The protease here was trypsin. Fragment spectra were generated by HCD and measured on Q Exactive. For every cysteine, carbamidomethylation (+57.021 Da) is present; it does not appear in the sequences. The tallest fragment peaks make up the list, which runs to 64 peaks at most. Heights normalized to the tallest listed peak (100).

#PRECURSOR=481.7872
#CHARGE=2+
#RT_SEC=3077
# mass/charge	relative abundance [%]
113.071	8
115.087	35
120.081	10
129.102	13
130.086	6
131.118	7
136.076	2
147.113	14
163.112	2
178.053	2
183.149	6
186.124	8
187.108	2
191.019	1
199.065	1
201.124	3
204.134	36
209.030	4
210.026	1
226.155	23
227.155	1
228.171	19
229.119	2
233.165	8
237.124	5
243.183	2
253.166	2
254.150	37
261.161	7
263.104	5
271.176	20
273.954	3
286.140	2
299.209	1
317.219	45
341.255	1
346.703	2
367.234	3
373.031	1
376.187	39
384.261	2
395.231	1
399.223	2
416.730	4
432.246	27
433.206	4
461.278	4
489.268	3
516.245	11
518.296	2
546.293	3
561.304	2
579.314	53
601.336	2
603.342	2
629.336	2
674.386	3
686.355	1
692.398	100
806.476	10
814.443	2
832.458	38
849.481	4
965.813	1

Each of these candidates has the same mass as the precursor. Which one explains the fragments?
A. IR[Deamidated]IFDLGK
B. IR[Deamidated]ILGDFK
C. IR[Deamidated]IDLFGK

Option A. Count of matched b and y ions: 10 for A, 7 for B and 8 for C.

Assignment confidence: highly likely, 90%
Peaks accounted for: 147.113 -> y(1), 204.134 -> y(2), 317.219 -> y(3), 432.246 -> y(4), 579.314 -> y(5), 692.398 -> y(6), 346.703 -> y(6)++, 849.481 -> y(7), 271.176 -> b(2), 384.261 -> b(3), 129.102 -> y(1)-H2O, 130.086 -> y(1)-NH3, 186.124 -> y(2)-H2O, 187.108 -> y(2)-NH3, 299.209 -> y(3)-H2O, 561.304 -> y(5)-H2O, 674.386 -> y(6)-H2O, 832.458 -> y(7)-NH3, 416.730 -> y(7)-NH3++, 253.166 -> b(2)-H2O, 254.150 -> b(2)-NH3, 367.234 -> b(3)-NH3, 629.336 -> b(5)-NH3, 243.183 -> a(2), 201.124 -> int(DL-CO), 229.119 -> int(DL), 233.165 -> int(IF-CO), 261.161 -> int(IF), 263.104 -> int(FD), 286.140 -> int(DLG), 376.187 -> int(IFD), 433.206 -> int(FDLG), 489.268 -> int(IFDL), 120.081 -> immonium F